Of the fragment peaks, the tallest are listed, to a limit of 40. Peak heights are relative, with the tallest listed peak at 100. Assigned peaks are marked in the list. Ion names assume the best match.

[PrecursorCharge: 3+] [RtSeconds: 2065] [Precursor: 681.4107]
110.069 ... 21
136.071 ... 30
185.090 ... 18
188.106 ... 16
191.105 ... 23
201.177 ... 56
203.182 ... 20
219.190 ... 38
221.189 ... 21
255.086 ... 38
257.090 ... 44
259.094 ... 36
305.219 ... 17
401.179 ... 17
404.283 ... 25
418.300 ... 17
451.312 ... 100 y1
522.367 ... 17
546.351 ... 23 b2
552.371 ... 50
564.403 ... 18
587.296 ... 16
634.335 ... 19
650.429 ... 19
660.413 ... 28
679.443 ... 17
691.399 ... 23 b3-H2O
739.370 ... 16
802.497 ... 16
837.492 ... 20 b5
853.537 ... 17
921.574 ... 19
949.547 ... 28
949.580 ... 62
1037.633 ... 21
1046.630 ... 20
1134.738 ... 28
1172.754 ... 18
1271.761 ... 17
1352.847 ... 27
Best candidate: [iTRAQ8plex]-QLYGASLLEIQAK[iTRAQ8plex]
ID confidence: possible
Other possibilities: [iTRAQ8plex]-QRRGEDVVHPLK[iTRAQ8plex] (unlikely)
Measured neutral mass: 2041.210 Da

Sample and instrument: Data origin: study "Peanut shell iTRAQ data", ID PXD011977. Species of origin: Arachis hypogaea. Sample conditions: run type: fraction series; material: shell; extract: high-pH reversed-phase peptide fraction; itraq channels: mixed treatment conditions. Proteins were proteolysed with trypsin. Mass spectrometer used: TripleTOF 5600.